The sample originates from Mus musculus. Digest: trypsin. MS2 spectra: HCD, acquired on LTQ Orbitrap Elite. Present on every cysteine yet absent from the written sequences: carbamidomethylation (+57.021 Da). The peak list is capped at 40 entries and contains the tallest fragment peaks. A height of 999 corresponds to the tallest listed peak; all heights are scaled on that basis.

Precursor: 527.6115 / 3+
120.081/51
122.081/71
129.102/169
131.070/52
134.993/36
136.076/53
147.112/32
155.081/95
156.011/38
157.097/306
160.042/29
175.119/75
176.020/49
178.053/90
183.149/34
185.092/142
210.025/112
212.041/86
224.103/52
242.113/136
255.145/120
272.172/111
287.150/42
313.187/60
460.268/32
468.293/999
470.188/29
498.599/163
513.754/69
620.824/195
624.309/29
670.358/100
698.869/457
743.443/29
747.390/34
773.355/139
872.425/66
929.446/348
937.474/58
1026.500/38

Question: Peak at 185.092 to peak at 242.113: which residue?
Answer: The gap amounts to 57.021; the matching residue is glycine (G) at residue mass 57.021.

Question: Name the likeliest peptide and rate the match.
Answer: SPGVFRPEQDPVPR
Reliability: 99%
Next best: none

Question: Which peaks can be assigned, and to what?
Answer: 120.081 F immonium | 155.081 PG internal | 157.097 a2+ | 175.119 y1+ | 185.092 b2+ | 224.103 b3-H2O+ | 242.113 b3+ | 255.145 y2-NH3+ | 272.172 y2+ | 460.268 GVFR internal | 468.293 y4+ | 470.188 PEQD internal | 498.599 y13+++ | 620.824 y10++ | 670.358 y11++ | 698.869 y12++ | 747.390 y13++ | 937.474 y8+